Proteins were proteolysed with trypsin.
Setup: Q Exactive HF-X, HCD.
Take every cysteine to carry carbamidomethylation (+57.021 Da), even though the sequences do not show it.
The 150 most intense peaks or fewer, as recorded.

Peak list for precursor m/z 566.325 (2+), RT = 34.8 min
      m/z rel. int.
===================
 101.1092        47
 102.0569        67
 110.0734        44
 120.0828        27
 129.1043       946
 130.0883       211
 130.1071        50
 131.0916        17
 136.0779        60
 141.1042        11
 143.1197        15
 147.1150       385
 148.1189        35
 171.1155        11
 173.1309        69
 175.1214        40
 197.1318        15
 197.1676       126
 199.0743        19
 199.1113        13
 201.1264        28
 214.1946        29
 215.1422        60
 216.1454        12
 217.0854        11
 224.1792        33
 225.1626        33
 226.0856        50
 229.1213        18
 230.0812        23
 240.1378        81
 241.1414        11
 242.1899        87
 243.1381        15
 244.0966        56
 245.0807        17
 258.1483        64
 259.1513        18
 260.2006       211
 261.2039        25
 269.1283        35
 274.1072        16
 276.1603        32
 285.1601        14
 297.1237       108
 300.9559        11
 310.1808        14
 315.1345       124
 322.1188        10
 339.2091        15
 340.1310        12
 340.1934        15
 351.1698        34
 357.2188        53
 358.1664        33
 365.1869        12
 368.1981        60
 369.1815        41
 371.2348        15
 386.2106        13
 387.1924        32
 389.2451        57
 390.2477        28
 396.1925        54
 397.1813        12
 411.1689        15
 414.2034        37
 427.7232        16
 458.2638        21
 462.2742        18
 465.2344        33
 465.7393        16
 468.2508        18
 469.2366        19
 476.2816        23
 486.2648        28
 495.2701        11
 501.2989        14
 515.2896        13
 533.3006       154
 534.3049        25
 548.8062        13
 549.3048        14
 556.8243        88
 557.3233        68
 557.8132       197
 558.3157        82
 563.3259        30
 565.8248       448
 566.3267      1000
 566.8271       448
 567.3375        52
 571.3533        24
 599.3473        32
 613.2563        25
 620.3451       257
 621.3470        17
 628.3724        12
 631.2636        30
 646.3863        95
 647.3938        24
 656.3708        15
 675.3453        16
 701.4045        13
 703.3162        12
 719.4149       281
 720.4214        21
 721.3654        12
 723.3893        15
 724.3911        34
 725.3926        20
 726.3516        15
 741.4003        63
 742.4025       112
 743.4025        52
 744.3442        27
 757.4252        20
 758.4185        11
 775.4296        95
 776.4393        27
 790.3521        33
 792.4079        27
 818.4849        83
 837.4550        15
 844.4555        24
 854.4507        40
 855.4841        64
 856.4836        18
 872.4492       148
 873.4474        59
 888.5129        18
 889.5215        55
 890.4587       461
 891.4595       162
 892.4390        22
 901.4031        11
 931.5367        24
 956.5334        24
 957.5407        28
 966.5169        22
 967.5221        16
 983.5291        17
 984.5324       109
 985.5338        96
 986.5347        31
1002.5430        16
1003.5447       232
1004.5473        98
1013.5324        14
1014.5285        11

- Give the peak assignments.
  147.1150: y1 +K, 260.2006: y2 +I, 389.2451: y3 +E, 476.2816: y4 +S, 533.3006: y5 +G, 646.3863: y6 +I, 775.4296: y7 +E, 890.4587: y8 +D, 1003.5447: y9 +I, 242.1899: b2 +KI, 357.2188: b3 +D, 486.2648: b4 +E, 599.3473: b5 +I, 656.3708: b6 +G, 872.4492: b8 +SE, 129.1043: y1-18, 130.0883: y1-17, 371.2348: y3-18, 458.2638: y4-18, 515.2896: y5-18, 258.1483: y5-18(2+), 628.3724: y6-18, 757.4252: y7-18, 224.1792: b2-18, 225.1626: b2-17, 339.2091: b3-18, 340.1934: b3-17, 468.2508: b4-18, 469.2366: b4-17, 427.7232: b8-18(2+), 101.1092: a1, 214.1946: a2, 571.3533: a5, 844.4555: a8, 557.8132: precursor-17(2+), 566.3267: precursor(2+), 274.1072: int. GSE, 358.1664: int. IDE, 387.1924: int. EIGS, 102.0569: imm(E), 130.1071: y1-18 iso1, 131.0916: y1-17 iso1, 148.1189: y1 iso1, 261.2039: y2 iso1, 390.2477: y3 iso1, 534.3049: y5 iso1, 558.3157: precursor-17(2+) iso1, 566.8271: precursor(2+) iso1, 647.3938: y6 iso1, 776.4393: y7 iso1, 873.4474: b8 iso1, 891.4595: y8 iso1, 1004.5473: y9 iso1

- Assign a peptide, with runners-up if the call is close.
  KIDEIGSEIK, 0.99
Looks chimeric with: ENAVVGTSSLR (2+), giving 175.1214: y1, 244.0966: b2, 315.1345: b3, 414.2034: b4, 462.2742: y4, 563.3259: y5, 620.3451: y6, 719.4149: y7, 818.4849: y8, 889.5215: y9